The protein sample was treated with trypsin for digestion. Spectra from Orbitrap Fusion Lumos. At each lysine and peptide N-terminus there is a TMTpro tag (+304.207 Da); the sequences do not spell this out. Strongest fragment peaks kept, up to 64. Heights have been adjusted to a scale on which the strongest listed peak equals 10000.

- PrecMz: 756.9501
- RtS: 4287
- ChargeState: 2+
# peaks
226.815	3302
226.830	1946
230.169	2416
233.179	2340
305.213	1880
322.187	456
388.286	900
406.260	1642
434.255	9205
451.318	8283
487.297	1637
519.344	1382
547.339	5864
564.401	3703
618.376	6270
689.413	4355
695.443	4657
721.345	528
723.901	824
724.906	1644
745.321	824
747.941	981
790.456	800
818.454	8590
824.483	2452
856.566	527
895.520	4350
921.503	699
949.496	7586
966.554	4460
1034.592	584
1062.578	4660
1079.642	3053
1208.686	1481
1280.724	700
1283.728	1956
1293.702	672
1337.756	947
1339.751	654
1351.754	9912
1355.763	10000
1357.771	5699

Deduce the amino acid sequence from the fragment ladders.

The precursor, m/z 756.9501 with charge state 2+, has neutral mass 1511.886 Da.

We read the y series from the C-terminus, starting from water plus a proton (19.018):
y1 451.318: +432.300 = K(+304.21)
y2 564.401: +113.083 = L/I
y3 695.443: +131.042 = M
y4 824.483: +129.040 = E
y5 895.520: +71.037 = A
y6 966.554: +71.034 = A
y7 1079.642: +113.088 = L/I
Remainder from the last y ion to MH+: 433.25 = E with the terminal +304.21

Beginning at a proton (1.007), read the b ions from the N-terminus:
b1 434.255: +433.248 = E with the terminal +304.21
b2 547.339: +113.084 = L/I
b3 618.376: +71.037 = A
b4 689.413: +71.037 = A
b5 818.454: +129.041 = E
b6 949.496: +131.042 = M
b7 1062.578: +113.082 = L/I
From the last b ion up to MH+ less water: 432.30 = K(+304.21)

The peptide that matches is EIAAEMLK, with a calculated mass of 1511.888 Da. These steps cannot tell L from I.

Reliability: 0.99
Assigned peaks: 451.32 = y1 | 564.40 = y2 | 695.44 = y3 | 824.48 = y4 | 895.52 = y5 | 966.55 = y6 | 1079.64 = y7 | 434.26 = b1 | 547.34 = b2 | 618.38 = b3 | 689.41 = b4 | 818.45 = b5 | 949.50 = b6 | 1062.58 = b7 | 406.26 = a1 | 519.34 = a2 | 790.46 = a5 | 921.50 = a6 | 747.94 = prec-H2O^2 | 305.21 = intact tag